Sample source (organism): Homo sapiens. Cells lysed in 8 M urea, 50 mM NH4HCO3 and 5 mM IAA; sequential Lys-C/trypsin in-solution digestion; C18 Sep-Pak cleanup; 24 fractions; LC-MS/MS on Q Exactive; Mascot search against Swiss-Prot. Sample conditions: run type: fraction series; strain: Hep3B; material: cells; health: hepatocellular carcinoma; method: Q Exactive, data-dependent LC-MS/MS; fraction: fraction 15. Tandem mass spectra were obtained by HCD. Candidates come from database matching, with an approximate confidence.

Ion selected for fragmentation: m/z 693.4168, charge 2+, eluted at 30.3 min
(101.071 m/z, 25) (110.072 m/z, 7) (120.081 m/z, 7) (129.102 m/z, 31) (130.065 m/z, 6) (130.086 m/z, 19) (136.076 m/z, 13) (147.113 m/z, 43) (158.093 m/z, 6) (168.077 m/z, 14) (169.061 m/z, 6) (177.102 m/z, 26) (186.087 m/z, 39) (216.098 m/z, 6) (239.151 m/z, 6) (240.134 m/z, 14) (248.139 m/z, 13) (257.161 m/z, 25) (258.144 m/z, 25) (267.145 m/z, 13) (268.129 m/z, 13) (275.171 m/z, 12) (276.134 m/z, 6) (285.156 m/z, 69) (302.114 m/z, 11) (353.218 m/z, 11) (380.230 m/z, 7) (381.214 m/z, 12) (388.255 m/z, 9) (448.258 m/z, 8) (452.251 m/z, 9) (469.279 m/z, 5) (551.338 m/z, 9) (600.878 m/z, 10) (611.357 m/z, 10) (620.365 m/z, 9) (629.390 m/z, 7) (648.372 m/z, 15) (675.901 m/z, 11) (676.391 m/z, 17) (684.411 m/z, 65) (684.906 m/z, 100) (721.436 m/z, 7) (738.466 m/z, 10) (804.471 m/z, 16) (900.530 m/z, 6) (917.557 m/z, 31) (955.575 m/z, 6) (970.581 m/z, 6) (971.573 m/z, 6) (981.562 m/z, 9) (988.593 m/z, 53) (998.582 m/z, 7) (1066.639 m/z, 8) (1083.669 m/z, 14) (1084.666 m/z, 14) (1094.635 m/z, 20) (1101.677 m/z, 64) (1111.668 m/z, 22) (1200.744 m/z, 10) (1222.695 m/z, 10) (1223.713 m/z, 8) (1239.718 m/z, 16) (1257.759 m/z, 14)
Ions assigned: 147.113 -> y1, 275.171 -> y2, 388.255 -> y3, 648.372 -> y5, 804.471 -> y6, 917.557 -> y7, 988.593 -> y8, 1101.677 -> y9, 551.338 -> y9(2+), 1200.744 -> y10, 600.878 -> y10(2+), 1257.759 -> y11, 629.390 -> y11(2+), 186.087 -> b2, 285.156 -> b3, 469.279 -> b5, 738.466 -> b7, 998.582 -> b9, 1111.668 -> b10, 1239.718 -> b11, 620.365 -> b11(2+), 129.102 -> y1-H2O, 130.086 -> y1-NH3, 258.144 -> y2-NH3, 900.530 -> y7-NH3, 971.573 -> y8-NH3, 168.077 -> b2-H2O, 169.061 -> b2-NH3, 267.145 -> b3-H2O, 268.129 -> b3-NH3, 380.230 -> b4-H2O, 381.214 -> b4-NH3, 452.251 -> b5-NH3, 721.436 -> b7-NH3, 981.562 -> b9-NH3, 1094.635 -> b10-NH3, 1222.695 -> b11-NH3, 611.357 -> b11-H2O(2+), 101.071 -> a1, 158.093 -> a2, 257.161 -> a3, 970.581 -> a9, 1083.669 -> a10, 684.411 -> prec-H2O(2+), 684.906 -> prec-NH3(2+), 136.076 -> Imm-Y, 1084.666 -> a10 isotope
Candidate: QGVLALRPYLQK (almost certain)
Share of listed intensity explained: 85%; Source protein: Methionine--tRNA ligase, cytoplasmic (MARS1, P56192); Position in protein: 193-204; Precursor neutral mass: 1384.819 Da